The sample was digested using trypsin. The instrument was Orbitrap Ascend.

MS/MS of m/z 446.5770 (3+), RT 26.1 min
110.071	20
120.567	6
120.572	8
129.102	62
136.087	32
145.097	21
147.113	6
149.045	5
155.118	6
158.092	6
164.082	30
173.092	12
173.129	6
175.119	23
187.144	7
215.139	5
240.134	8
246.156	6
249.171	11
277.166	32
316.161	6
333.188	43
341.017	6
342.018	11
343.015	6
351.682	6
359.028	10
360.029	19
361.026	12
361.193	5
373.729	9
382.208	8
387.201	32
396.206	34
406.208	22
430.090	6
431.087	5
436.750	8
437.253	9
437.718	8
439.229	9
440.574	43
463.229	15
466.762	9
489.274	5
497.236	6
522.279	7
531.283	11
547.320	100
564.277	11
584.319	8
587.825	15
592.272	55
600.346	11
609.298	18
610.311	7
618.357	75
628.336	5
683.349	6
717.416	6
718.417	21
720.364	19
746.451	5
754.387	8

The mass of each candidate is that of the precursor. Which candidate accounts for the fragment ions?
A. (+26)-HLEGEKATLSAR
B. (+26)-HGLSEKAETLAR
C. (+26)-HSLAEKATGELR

Choose A, (+26)-HLEGEKATLSAR. Count of matched b and y ions: 17 for A, 4 for B and 5 for C.

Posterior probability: 90%
Ion assignments: immonium H (110.071) | a1+ (136.087) | internal-AT-CO (145.097) | y1-NH3+ (158.092) | b1+ (164.082) | internal-AT (173.092) | y1+ (175.119) | internal-TL-CO (187.144) | internal-TL (215.139) | y2+ (246.156) | a2+ (249.171) | b2+ (277.166) | y3-NH3+ (316.161) | y3+ (333.188) | b6-H2O++ (351.682) | y7++ (373.729) | b7-H2O++ (387.201) | b7++ (396.206) | b3+ (406.208) | parent-H2O+++ (440.574) | b4+ (463.229) | y9++ (466.762) | y10-H2O++ (522.279) | y10++ (531.283) | y5+ (547.320) | a5+ (564.277) | y11++ (587.825) | b5+ (592.272) | y6-H2O+ (600.346) | y6+ (618.357) | b6+ (720.364) | y7+ (746.451)